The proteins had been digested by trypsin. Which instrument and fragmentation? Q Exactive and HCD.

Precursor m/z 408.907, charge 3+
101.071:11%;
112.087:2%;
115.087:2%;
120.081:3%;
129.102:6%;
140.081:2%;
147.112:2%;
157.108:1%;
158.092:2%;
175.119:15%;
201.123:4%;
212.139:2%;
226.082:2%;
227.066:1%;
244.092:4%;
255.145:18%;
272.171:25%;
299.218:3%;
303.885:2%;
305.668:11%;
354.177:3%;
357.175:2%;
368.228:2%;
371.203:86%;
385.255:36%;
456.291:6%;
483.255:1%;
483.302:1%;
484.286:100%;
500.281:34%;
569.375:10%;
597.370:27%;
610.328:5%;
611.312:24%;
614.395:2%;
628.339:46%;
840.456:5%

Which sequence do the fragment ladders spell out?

A neutral mass of 1223.699 Da follows from the precursor at m/z 408.907 with charge 3+.

The y ladder begins at 19.018 (water plus a proton) and is read from the C-terminus:
y1 175.119: +156.101 = R
y2 272.171: +97.052 = P
y3 385.255: +113.084 = L/I
y4 500.281: +115.026 = D
y5 628.339: +128.058 = Q
MH+ - last y ion: 596.37 = residues not identified by this step

b ions read from the N-terminal end; the starting point is a proton (1.007):
b(n) 371.203: +370.196 = residues not identified by this step
b(n) 484.286: +113.083 = L/I
b(n) 597.370: +113.084 = L/I
b(n) 840.456: +243.086 = a mass that would fit D + Q, or E + N, or G + W
From the last b ion to the whole peptide (MH+, less water): 366.24 = residues not identified by this step

These singly charged ions give only part of the sequence: <370.196>LLQDLPR. Read L as L or I.

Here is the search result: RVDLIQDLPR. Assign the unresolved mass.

RVD accounts for the 370.196 gap (calc. 370.196).
The peptide's calculated mass is 1223.699 Da.

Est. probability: 99%
Identified fragments:
- Q immonium, 101.071
- R-NH3 immonium, 112.087
- b2-NH3++, 120.081
- y1-H2O, 157.108
- y1-NH3, 158.092
- y1, 175.119
- int. QD, 244.092
- y2-NH3, 255.145
- y2, 272.171
- y5-H2O++, 305.668
- b3-NH3, 354.177
- int. IQD, 357.175
- y3-NH3, 368.228
- b3, 371.203
- y3, 385.255
- a4, 456.291
- y4-NH3, 483.255
- b4, 484.286
- y4, 500.281
- a5, 569.375
- b5, 597.370
- y5-H2O, 610.328
- y5-NH3, 611.312
- y5, 628.339
- b7, 840.456